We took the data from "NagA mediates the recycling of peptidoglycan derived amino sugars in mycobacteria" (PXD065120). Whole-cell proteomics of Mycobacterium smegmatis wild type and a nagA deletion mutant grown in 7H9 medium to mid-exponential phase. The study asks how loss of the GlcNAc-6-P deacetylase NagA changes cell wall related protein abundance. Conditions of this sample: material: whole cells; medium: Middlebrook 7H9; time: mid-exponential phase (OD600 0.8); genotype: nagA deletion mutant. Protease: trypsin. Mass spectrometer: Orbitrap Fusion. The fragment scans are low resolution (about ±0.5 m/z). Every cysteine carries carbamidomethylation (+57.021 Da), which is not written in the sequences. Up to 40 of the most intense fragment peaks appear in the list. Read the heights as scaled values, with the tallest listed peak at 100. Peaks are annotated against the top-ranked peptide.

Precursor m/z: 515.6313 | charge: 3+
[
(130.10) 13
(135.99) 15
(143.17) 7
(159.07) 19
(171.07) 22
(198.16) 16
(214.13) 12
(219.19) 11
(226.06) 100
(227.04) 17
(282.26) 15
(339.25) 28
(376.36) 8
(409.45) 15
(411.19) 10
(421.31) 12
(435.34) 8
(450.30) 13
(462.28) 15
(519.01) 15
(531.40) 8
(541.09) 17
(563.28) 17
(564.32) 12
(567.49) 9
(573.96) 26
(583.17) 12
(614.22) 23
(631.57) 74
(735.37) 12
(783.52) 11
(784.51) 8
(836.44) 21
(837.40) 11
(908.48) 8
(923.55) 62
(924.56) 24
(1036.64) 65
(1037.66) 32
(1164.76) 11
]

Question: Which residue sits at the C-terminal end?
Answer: K, that is, lysine.

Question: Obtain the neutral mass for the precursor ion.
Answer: Evaluating 3 × (m/z − 1.00728) gives 1543.872 Da.

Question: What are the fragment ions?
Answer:
450.30 y3
226.06 y3^2
563.28 y4
282.26 y4^2
735.37 y6
836.44 y7
923.55 y8
462.28 y8^2
1036.64 y9
519.01 y9^2
1164.76 y10
583.17 y10^2
631.57 y11^2
421.31 y11^3
171.07 b2
130.10 y1-NH3
573.96 y10-H2O^2
143.17 a2
837.40 y7 M+1
924.56 y8 M+1
1037.66 y9 M+1

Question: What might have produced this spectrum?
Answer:
- LGIPQISTGDLFRK | 99%

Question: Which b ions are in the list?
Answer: b2.

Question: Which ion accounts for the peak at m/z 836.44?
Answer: The peak at m/z 836.44 is the ion y7, which here means the last 7 residues (TGDLFRK), charge 1+.

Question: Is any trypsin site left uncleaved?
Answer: Missed sites: 1, after R13.